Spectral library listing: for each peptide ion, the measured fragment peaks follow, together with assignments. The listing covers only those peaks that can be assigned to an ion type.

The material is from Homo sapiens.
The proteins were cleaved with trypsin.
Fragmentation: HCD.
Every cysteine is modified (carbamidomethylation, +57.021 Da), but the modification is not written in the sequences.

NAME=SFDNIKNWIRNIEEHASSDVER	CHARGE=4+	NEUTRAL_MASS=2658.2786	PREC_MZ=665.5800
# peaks
207.113: 100 "a(2)"
692.320: 89 "y(6)"
403.229: 69 "y(3)"
809.065: 69 "y(20)+++"
763.358: 67 "y(7)"
633.317: 46 "b(15)+++ isotope"
175.119: 42 "y(1)"
110.072: 38 "imm(H)"
661.326: 35 "precursor-NH3++++"
120.081: 33 "imm(F)"
880.436: 31 "b(14)++"
695.014: 30 "y(17)+++"
632.985: 29 "b(15)+++"
450.711: 25 "y(8)++"
235.108: 23 "b(2)"
304.161: 22 "y(2)"
605.292: 21 "y(5)"
515.233: 20 "y(9)++"
200.139: 18 "int NI-CO"
661.069: 16 "precursor-H2O++++"
977.971: 16 "y(16)++"
607.300: 15 "y(20)++++ isotope"
770.720: 15 "y(19)+++"
643.817: 15 "y(21)++++"
228.134: 14 "int NI"
607.551: 12 "y(20)++++ 2nd isotope"
607.054: 12 "y(20)++++"
464.177: 6 "b(4)"
ID confidence: highly likely

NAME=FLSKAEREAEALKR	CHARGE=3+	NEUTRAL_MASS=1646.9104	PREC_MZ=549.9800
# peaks
120.081: 100 "imm(F)"
694.387: 93 "y(12)++"
175.119: 58 "y(1)"
233.165: 40 "a(2)"
586.824: 26 "y(10)++"
650.871: 18 "y(11)++"
750.930: 16 "y(13)++"
685.875: 12 "y(12)-NH3++"
102.055: 12 "imm(E)"
216.134: 9 "int SK"
261.159: 8 "b(2)"
463.260: 6 "y(12)+++"
685.386: 6 "y(12)-H2O++"
158.093: 6 "y(1)-NH3"
173.092: 5 "int AE-CO"
173.129: 5 "int LS-CO"
201.124: 4 "int LS"
201.087: 4 "int AE"
303.212: 4 "y(2)"
ID confidence: almost certain

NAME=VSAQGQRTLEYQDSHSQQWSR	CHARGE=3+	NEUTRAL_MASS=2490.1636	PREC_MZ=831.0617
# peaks
791.378: 100 "y(6)"
928.439: 48 "y(7)"
1070.561: 45 "b(10)"
1130.500: 39 "y(9)"
1015.462: 29 "y(8)"
448.232: 29 "y(3)"
941.513: 27 "b(9)"
704.350: 17 "y(5)"
576.290: 17 "y(4)"
110.072: 16 "imm(H)"
225.098: 15 "int SH"
1476.702: 12 "b(13)"
508.233: 11 "y(8)++"
565.757: 11 "y(9)++"
136.075: 9 "imm(Y)"
175.118: 9 "y(1)"
262.150: 7 "y(2)"
240.137: 7 "b(3)-H2O"
159.113: 7 "a(2)"
ID confidence: almost certain